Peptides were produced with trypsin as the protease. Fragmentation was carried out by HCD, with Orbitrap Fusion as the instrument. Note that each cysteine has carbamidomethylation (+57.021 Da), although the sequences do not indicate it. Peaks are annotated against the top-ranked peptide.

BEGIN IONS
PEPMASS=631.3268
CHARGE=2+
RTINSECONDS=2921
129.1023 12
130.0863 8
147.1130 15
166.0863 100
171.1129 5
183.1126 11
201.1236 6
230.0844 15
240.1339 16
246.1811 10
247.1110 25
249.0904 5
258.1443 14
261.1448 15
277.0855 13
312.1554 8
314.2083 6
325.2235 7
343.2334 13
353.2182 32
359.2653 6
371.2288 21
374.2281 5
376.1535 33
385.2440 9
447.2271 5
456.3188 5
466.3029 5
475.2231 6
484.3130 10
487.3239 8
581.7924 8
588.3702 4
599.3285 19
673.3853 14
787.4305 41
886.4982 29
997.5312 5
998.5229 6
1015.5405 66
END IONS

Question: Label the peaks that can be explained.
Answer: 1015.5405 is y9, 787.4305 is y7, 376.1535 is b3, 886.4982 is y8, 247.1110 is b2, 599.3285 is parent-64^2, 147.1130 is y1, 673.3853 is y6, 277.0855 is int M(+15.99)E, 129.1023 is y1-18, 183.1126 is b2-64, 246.1811 is y2, 130.0863 is y1-17, 487.3239 is y4, 581.7924 is y10^2, 312.1554 is b3-64, 998.5229 is y9-17, 475.2231 is b4, 359.2653 is y3, 249.0904 is int M(+15.99)E-28, 447.2271 is a4, 997.5312 is y9-18

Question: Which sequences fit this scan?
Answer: VM(+15.99)EVNGEQLVK
Certainty: 0.99

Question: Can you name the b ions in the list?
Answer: b2, b3 and b4.